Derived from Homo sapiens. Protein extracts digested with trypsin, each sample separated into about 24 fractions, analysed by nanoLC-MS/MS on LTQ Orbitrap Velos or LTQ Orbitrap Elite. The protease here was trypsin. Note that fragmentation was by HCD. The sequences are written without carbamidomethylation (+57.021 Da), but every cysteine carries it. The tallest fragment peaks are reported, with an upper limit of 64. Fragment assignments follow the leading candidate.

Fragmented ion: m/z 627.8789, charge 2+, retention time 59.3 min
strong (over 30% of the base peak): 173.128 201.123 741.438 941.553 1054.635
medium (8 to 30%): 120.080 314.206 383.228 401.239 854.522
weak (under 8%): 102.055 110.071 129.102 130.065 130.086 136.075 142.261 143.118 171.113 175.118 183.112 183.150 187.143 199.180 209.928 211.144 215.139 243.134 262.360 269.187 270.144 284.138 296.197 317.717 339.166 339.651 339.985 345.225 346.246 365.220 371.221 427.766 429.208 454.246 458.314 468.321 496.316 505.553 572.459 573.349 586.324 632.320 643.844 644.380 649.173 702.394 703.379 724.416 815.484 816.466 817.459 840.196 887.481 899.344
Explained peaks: 175.118 (y1), 345.225 (y3), 458.314 (y4), 644.380 (y5), 741.438 (y6), 371.221 (y6++), 854.522 (y7), 427.766 (y7++), 941.553 (y8), 1054.635 (y9), 201.123 (b2), 314.206 (b3), 401.239 (b4), 724.416 (y6-NH3), 183.112 (b2-H2O), 296.197 (b3-H2O), 383.228 (b4-H2O), 496.316 (b5-H2O), 173.128 (a2), 143.118 (int. LG-CO), 171.113 (int. LG), 183.150 (int. LP-CO), 211.144 (int. LP), 284.138 (int. PW), 454.246 (int. PWLG)
Possible sequences:
- SLLSLPWLGLR (confident, 99%)
Mods: none; Formula: C60H99N15O14; Theoretical neutral mass: 1253.7496 Da; Mass error: -5.1 ppm; Cleavages seen: 8 of 10